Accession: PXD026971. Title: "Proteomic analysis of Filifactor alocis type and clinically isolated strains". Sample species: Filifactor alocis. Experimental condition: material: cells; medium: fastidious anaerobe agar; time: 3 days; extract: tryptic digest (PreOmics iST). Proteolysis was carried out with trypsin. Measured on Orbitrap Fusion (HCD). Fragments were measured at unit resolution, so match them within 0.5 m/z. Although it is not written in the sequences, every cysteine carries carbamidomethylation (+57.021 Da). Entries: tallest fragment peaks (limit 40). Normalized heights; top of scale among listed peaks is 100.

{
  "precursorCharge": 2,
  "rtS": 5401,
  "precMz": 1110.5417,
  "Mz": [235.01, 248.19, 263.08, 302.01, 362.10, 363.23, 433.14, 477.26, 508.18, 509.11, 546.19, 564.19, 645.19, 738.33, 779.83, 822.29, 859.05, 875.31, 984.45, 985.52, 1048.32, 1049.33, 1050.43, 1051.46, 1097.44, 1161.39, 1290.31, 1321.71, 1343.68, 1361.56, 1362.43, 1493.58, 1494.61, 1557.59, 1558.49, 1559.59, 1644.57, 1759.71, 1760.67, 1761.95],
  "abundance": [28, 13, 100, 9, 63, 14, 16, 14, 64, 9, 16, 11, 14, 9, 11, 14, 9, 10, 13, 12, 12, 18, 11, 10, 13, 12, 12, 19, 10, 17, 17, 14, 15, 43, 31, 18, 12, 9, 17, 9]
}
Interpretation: VYVVDSPVAELYM[Oxidation]TEPYTK, firm
Molecular formula: C102H154N20O33S
Calculated mass: 2219.0708 Da
Share of listed intensity explained: 64%
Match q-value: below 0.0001
Taxon: Filifactor alocis
Assignments:
248.19,y(2) +TK
508.18,y(4) +PY
738.33,y(6) +TE
1048.32,y(8) +YM[Oxidation]
1161.39,y(9) +L
1361.56,y(11) +AE
1557.59,y(13) +PV
779.83,y(13)++
1644.57,y(14) +S
1759.71,y(15) +D
263.08,b(2) +VY
362.10,b(3) +V
645.19,b(6)-H2O
235.01,a(2)
433.14,a(4)
363.23,b(3) isotope
509.11,y(4) isotope
1362.43,y(11) isotope
1558.49,y(13) isotope